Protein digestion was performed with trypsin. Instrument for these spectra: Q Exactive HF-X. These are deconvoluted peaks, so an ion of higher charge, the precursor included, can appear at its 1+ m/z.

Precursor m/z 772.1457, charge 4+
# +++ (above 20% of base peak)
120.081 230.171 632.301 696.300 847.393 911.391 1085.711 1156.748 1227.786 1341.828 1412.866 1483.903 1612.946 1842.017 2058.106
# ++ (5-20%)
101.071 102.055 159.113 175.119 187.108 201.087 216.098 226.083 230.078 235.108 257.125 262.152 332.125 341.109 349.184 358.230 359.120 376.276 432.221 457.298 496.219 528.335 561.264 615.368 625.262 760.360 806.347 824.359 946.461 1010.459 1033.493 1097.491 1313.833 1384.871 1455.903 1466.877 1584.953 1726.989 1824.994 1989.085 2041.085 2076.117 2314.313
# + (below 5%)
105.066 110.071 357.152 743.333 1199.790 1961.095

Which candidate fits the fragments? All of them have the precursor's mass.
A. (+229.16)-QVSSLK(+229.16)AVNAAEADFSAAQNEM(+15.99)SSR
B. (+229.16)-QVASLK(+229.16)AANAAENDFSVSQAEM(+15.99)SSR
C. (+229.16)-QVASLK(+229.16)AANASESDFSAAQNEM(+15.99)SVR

Answer: B
How many b and y ions does each candidate match? 7 for A, 25 for B and 10 for C.

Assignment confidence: 99%
Identified fragments: 101.071 Q immonium | 102.055 E immonium | 120.081 F immonium | 159.113 int. SV-CO | 175.119 y1 | 187.108 int. SV | 201.087 int. AE | 216.098 int. SQ | 230.078 int. ND | 230.171 whole tag | 235.108 int. FS | 257.125 int. AAN | 262.152 y2 | 341.109 int. END-H2O | 349.184 y3 | 358.230 b1 | 359.120 int. END | 432.221 y4-CH4SO | 457.298 b2 | 496.219 y4 | 528.335 b3 | 561.264 y5-CH4SO | 615.368 b4 | 625.262 y5 | 632.301 y6-CH4SO | 696.300 y6 | 760.360 y7-CH4SO | 806.347 y7-H2O | 824.359 y7 | 847.393 y8-CH4SO | 911.391 y8 | 946.461 y9-CH4SO | 1010.459 y9 | 1033.493 y10-CH4SO | 1085.711 b6 | 1097.491 y10 | 1156.748 b7 | 1199.790 a8 | 1227.786 b8 | 1313.833 a9 | 1341.828 b9 | 1384.871 a10 | 1412.866 b10 | 1455.903 a11 | 1466.877 b11-NH3 | 1483.903 b11 | 1584.953 a12 | 1612.946 b12 | 1726.989 b13 | 1824.994 b14-NH3 | 1842.017 b14 | 1961.095 a15 | 1989.085 b15 | 2058.106 b16-H2O | 2076.117 b16